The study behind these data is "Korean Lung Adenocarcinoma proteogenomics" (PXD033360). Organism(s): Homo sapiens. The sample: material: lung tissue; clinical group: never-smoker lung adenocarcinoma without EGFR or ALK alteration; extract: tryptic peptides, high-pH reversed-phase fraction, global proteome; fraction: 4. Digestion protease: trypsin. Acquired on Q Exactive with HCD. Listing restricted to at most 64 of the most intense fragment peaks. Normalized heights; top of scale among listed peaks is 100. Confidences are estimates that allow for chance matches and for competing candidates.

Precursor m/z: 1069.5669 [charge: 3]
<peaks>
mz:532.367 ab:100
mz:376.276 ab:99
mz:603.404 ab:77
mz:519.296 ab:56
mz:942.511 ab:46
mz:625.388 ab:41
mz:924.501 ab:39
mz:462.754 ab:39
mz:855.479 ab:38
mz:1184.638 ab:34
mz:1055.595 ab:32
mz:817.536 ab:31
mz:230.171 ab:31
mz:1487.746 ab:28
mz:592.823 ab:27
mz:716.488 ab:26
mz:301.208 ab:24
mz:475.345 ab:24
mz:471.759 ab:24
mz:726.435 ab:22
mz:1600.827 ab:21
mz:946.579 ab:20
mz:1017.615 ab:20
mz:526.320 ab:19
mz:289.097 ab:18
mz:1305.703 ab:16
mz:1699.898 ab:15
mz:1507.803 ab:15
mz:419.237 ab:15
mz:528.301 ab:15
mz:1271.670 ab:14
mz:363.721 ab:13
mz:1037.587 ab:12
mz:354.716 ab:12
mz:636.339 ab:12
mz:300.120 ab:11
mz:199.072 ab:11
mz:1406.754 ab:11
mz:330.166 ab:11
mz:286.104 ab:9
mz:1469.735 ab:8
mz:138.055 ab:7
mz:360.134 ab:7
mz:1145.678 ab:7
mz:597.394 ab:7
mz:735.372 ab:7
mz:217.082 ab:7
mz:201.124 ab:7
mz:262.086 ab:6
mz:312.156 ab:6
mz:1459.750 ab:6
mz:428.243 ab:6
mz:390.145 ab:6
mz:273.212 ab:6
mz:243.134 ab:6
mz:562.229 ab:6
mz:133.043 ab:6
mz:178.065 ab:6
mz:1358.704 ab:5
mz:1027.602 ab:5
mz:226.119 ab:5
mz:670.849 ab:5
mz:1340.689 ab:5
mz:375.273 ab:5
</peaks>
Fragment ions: 376.28 = y1, 475.35 = y2, 532.37 = y3, 603.40 = y4, 716.49 = y5, 817.54 = y6, 946.58 = y7, 1017.62 = y8, 1145.68 = y9, 1305.70 = y10, 1406.75 = y11, 1507.80 = y12, 301.21 = b1, 526.32 = b3, 625.39 = b4, 726.44 = b5, 855.48 = b6, 942.51 = b7, 1055.60 = b8, 1184.64 = b9, 1271.67 = b10, 1358.70 = b11, 1487.75 = b12, 1600.83 = b13, 1699.90 = b14, 924.50 = b7-H2O, 1037.59 = b8-H2O, 1340.69 = b11-H2O, 1469.74 = b12-H2O, 273.21 = a1, 597.39 = a4, 1027.60 = a8, 1459.75 = a12, 199.07 = internal-ES-H2O, 201.12 = internal-VT, 217.08 = internal-ES, 226.12 = internal-PQ, 243.13 = internal-IE, 262.09 = internal-TC[Carbamidomethyl], 289.10 = internal-C[Carbamidomethyl]Q, 312.16 = internal-VTE-H2O, 330.17 = internal-VTE, 360.13 = internal-C[Carbamidomethyl]QA, 390.15 = internal-TC[Carbamidomethyl]Q, 133.04 = Imm-C(cam), 230.17 = cleaved tag
ID: [TMT6plex]-APQVTESIESSELVTTC[Carbamidomethyl]QAETLAGVK[TMT6plex]
Assignment confidence: near certain
Elemental formula: C131[13C]8H234N32[15N]2O49S | Monoisotopic mass: 3205.6794 Da | Matched intensity: 79% | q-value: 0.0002